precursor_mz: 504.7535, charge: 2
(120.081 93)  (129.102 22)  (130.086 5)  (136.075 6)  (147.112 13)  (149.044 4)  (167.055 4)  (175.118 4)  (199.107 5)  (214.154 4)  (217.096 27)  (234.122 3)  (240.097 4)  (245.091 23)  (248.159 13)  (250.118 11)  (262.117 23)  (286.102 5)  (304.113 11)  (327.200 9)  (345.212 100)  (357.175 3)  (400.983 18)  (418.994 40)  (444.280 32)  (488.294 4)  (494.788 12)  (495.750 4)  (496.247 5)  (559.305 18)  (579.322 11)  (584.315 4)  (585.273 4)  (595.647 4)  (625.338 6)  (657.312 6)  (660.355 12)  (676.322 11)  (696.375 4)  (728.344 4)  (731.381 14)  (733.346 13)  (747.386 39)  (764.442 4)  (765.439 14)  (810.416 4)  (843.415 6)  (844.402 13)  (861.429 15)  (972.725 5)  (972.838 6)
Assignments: [(120.081, "immonium F"), (129.102, "y1-H2O"), (130.086, "y1-NH3"), (147.112, "y1"), (199.107, "internal PT"), (234.122, "a2"), (245.091, "b2-NH3"), (248.159, "y2"), (262.117, "b2"), (286.102, "internal STD-H2O"), (304.113, "internal STD"), (327.200, "y3-H2O"), (345.212, "y3"), (444.280, "y4"), (495.750, "prec-H2O++"), (559.305, "y5"), (660.355, "y6"), (747.386, "y7"), (843.415, "y8-H2O"), (844.402, "y8-NH3"), (861.429, "y8")]
Sequences that fit:
* FNSTDVPTK | 0.99
Mass error: +0.1 ppm | Share of listed intensity explained: 64% | Source protein: Aldehyde-alcohol dehydrogenase (SS50377_16326, K7R8N2) | Species: Spironucleus salmonicida | Stretches of unproven order: none

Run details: The sample was taken from Spironucleus salmonicida. Sample conditions: extract: native anti-HA co-immunoprecipitation eluate. The peptides result from digestion with trypsin. The peptides were measured on Orbitrap Fusion Lumos.